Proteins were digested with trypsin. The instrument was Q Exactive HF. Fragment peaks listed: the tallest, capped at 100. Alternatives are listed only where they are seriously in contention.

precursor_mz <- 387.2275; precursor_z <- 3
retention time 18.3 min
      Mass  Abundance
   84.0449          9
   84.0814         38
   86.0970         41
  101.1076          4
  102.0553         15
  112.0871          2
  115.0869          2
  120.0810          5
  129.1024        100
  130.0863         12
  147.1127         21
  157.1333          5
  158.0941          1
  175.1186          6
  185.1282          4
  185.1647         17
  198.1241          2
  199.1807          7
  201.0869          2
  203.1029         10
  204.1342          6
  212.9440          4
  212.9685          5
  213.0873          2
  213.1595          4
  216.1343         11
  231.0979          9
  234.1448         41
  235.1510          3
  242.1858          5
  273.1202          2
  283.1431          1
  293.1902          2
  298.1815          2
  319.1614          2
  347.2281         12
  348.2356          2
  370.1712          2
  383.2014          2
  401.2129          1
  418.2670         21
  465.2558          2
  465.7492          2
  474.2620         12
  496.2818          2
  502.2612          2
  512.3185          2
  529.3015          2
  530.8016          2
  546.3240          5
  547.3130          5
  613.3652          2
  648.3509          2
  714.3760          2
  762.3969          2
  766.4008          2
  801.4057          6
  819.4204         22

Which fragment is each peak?
y1 +K (147.1127), y2 +S (234.1448), y3 +L (347.2281), y4 +A (418.2670), y5 +E (547.3130), y6 +T (648.3509), y7 +N (762.3969), y8 +G (819.4204), y9^2 +K (474.2620), y10^2 +L (530.8016), b2 +VL (213.1595), b5 +KGN (512.3185), b6 +T (613.3652), y1-18 (129.1024), y1-17 (130.0863), y2-18 (216.1343), y5-18 (529.3015), y8-18 (801.4057), y8-18^2 (401.2129), y9-18^2 (465.2558), y9-17^2 (465.7492), b6-18^2 (298.1815), a2 (185.1647), int. AL-28 (157.1333), int. AL (185.1282), int. EA (201.0869), int. TE-28 (203.1029), int. TE-18 (213.0873), int. TE (231.0979), int. LK (242.1858), int. GNT (273.1202), Imm-E-18 (84.0449), Imm-K-17 (84.0814), Imm-L/I (86.0970), Imm-K (101.1076), Imm-E (102.0553), y2 iso1 (235.1510)

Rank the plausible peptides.
VLKGNTEALSK, 99%

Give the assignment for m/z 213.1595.
The peak at m/z 213.1595 comes from b2, that is, the first 2 residues (VL), charge 1+.

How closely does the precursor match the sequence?
That is an error of -0.1 ppm, since the calculated m/z is 387.2276.

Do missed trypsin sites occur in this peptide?
Yes, 1: after K3.

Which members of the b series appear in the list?
b2, b5 and b6.